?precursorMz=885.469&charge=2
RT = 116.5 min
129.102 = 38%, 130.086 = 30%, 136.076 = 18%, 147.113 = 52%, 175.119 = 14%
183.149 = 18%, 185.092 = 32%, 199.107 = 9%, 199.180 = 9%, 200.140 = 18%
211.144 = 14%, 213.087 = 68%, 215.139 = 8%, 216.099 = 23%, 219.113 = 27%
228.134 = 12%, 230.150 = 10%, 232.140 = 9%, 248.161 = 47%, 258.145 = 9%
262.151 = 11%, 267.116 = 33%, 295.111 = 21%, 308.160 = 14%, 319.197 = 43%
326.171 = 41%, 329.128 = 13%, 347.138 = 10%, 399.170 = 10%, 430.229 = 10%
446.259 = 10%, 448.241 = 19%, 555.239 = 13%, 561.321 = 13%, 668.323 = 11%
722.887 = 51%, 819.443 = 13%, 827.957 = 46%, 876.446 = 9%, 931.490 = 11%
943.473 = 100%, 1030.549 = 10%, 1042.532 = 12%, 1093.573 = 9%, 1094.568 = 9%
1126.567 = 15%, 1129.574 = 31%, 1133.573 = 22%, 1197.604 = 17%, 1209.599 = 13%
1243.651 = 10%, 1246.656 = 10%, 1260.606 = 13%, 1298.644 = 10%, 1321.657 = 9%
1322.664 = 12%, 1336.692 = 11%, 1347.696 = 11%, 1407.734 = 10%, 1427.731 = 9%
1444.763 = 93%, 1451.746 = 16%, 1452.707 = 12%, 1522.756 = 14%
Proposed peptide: DPLPTIASREEIEATK
Confidence: secure
Could also be: -
Modifications: none | Formula: C76H128N20O28 | Calculated mass: 1768.9207 Da | From protein: Large ribosomal subunit protein mL37 (MRPL37, Q9BZE1) | Position in protein: 234-249 | Species: Homo sapiens
Fragment ions: y1-H2O+ 129.102, y1-NH3+ 130.086, y1+ 147.113, internal-PL-CO 183.149, a2+ 185.092, internal-PT 199.107, internal-PL 211.144, b2+ 213.087, internal-TI 215.139, y2-H2O+ 230.150, y2+ 248.161, b3-H2O+ 308.160, y3+ 319.197, b3+ 326.171, y4-H2O+ 430.229, y4+ 448.241, y5+ 561.321, y13++ 722.887, y15-NH3++ 819.443, y15++ 827.957, y10+ 1133.573, b11+ 1209.599, y11+ 1246.656, y12+ 1347.696, y13-NH3+ 1427.731, y13+ 1444.763, b13+ 1451.746, b14+ 1522.756

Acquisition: Sample origin: Homo sapiens. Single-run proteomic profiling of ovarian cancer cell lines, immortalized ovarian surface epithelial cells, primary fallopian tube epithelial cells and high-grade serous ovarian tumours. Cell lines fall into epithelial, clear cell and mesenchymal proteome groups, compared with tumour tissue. Experimental condition: material: cell line; strain: HEYA8. Proteins were proteolysed with trypsin. The fragmentation method was HCD.